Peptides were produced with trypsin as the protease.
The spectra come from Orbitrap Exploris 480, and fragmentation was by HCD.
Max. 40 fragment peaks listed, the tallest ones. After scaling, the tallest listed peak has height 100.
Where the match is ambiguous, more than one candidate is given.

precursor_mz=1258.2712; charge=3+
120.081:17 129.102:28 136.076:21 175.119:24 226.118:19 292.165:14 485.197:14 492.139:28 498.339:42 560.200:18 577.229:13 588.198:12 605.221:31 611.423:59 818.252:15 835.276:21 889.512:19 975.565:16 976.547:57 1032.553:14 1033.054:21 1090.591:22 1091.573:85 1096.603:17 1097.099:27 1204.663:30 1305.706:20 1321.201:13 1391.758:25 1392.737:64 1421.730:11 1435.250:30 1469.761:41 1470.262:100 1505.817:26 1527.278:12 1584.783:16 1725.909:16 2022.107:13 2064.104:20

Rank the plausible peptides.
C[Carbamidomethyl]TDN[Deamidated]LDDPSNADVYKPQLGYISTLN[Deamidated]SYDLPILR, fairly confident, 90%

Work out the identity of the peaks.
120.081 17 none
129.102 28 none
136.076 21 Y immonium
175.119 24 y1
226.118 19 int(PQ)
292.165 14 int(YK)
485.197 14 int(PSNAD)
492.139 28 b4
498.339 42 y4
560.200 18 none
577.229 13 a5
588.198 12 b5-NH3
605.221 31 b5
611.423 59 y5
818.252 15 b7-NH3
835.276 21 b7
889.512 19 y7
975.565 16 none
976.547 57 y8
1032.553 14 y18^2
1033.054 21 y18^2 isotope
1090.591 22 none
1091.573 85 y9
1096.603 17 y19^2
1097.099 27 y19^2 isotope
1204.663 30 y10
1305.706 20 y11
1321.201 13 none
1391.758 25 none
1392.737 64 y12
1421.730 11 none
1435.250 30 none
1469.761 41 y26^2
1470.262 100 y26^2 isotope
1505.817 26 y13
1527.278 12 y27^2
1584.783 16 y28^2
1725.909 16 y15
2022.107 13 none
2064.104 20 y18

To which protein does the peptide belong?
Cruciferin BnC1 (BnC1, P33523, Brassica napus), residues 311 to 343; it is shared, with other genes numbering 7.

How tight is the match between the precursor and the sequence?
Calculation gives m/z 1258.2681, hence an error of +2.4 ppm.

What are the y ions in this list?
y1, y4, y5, y7, y8, y9, y10, y11, y12, y13, y15, y18, y19, y26, y27 and y28.

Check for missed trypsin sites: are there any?
Missed sites: 0.